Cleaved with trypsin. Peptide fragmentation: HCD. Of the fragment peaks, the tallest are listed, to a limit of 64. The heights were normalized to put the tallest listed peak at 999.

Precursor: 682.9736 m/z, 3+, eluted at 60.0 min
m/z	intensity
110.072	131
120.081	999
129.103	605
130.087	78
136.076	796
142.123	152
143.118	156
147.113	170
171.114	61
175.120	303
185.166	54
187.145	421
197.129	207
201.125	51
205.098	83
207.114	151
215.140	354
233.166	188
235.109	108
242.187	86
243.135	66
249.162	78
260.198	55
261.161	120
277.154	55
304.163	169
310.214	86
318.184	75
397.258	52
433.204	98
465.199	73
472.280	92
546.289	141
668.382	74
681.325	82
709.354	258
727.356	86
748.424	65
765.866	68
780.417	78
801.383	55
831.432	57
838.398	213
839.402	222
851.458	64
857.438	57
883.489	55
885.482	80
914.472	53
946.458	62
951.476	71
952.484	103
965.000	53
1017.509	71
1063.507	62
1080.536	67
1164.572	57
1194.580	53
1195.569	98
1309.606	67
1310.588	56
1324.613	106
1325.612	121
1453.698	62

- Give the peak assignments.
  imm F: 120.081
imm Y: 136.076
y1-H2O: 129.103
y1: 147.113
a2: 207.114
imm H: 110.072
b2: 235.109
y2-H2O: 242.187
y1-NH3: 130.087
y6: 668.382
y9: 1017.509
y8: 946.458
y10: 1164.572
y7: 831.432
y2: 260.198
y3: 397.258

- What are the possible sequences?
  YAADEDAFFADYAEAHLK
Estimated probability: 99%

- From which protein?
  L-ascorbate peroxidase (A0A3B6AR02), residues 377 to 394 (not unique: other genes encoding it, 2).

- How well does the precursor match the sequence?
  m/z (calc) = 682.9742; error = -0.8 ppm.

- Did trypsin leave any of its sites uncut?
  No, none.

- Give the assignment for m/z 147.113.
  m/z 147.113 is y1: the last residue (K), charge 1+.